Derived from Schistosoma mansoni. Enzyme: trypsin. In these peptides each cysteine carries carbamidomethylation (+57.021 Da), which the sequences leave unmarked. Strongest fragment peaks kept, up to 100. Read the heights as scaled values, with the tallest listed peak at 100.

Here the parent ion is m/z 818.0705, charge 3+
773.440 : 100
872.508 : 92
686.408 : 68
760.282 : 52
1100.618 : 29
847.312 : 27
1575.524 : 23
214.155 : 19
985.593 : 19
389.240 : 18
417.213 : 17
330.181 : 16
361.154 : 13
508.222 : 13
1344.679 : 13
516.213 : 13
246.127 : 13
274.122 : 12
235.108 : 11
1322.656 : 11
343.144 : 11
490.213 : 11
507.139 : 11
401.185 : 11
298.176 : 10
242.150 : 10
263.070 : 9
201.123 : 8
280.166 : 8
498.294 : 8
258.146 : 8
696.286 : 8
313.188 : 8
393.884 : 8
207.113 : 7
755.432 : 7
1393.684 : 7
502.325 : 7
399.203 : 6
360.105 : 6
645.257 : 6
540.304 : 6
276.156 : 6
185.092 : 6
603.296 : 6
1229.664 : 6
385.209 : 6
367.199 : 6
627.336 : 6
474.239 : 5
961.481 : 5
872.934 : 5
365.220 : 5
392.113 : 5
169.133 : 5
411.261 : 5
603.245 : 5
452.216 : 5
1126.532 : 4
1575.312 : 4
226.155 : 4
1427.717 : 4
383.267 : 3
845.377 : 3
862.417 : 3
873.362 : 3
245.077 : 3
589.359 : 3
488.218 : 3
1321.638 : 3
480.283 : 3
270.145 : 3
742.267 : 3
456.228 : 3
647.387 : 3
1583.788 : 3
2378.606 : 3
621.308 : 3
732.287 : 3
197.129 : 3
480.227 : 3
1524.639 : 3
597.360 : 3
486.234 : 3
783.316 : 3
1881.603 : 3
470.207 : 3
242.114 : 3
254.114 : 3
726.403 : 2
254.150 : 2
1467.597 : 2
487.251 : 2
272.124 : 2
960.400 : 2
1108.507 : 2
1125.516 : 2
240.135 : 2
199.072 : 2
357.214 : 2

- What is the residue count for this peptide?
  22 residues long.

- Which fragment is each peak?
  m/z 276.16: y2
m/z 389.24: y3
m/z 502.33: y4
m/z 589.36: y5
m/z 686.41: y6
m/z 773.44: y7
m/z 872.51: y8
m/z 985.59: y9
m/z 1100.62: y10
m/z 1229.66: y11
m/z 1344.68: y12
m/z 872.93: y16 2+
m/z 235.11: b2
m/z 508.22: b4
m/z 621.31: b5
m/z 862.42: b8
m/z 961.48: b9
m/z 1108.51: b10
m/z 1467.60: b13
m/z 258.15: y2-H2O
m/z 755.43: y7-H2O
m/z 1427.72: y13-CH4SO
m/z 330.18: b3-H2O
m/z 490.21: b4-H2O
m/z 603.30: b5-H2O
m/z 207.11: a2
m/z 480.23: a4
m/z 185.09: internal SP
m/z 201.12: internal SI
m/z 242.11: internal SPG
m/z 245.08: internal DE
m/z 246.13: internal IC-CO
m/z 254.11: internal SPS-H2O
m/z 254.15: internal PGV
m/z 263.07: internal M(ox)D
m/z 272.12: internal SPS
m/z 274.12: internal IC
m/z 280.17: internal ISP-H2O
m/z 298.18: internal ISP
m/z 343.14: internal SIC-H2O
m/z 360.11: internal DED
m/z 361.15: internal SIC
m/z 385.21: internal SPSL
m/z 392.11: internal M(ox)DE
m/z 401.19: internal PGVM(ox)
m/z 411.26: internal PSLL
m/z 474.24: internal SICI
m/z 507.14: internal M(ox)DED
m/z 516.21: internal PGVM(ox)D
m/z 540.30: internal PSLLE
m/z 645.26: internal PGVM(ox)DE

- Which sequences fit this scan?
  FSICISPGVM(ox)DEDIVSPSLLEK (99%)

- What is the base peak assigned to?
  Ion: y7. m/z: 773.440. Corresponds to the last 7 residues (SPSLLEK), charge 1+.

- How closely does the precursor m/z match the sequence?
  Calculated m/z: 818.0710; error: -0.7 ppm.

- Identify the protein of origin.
  Large ribosomal subunit protein eL22 (G4LV42), residues 24 to 45.

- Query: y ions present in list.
  y2, y3, y4, y5, y6, y7, y8, y9, y10, y11, y12 and y16.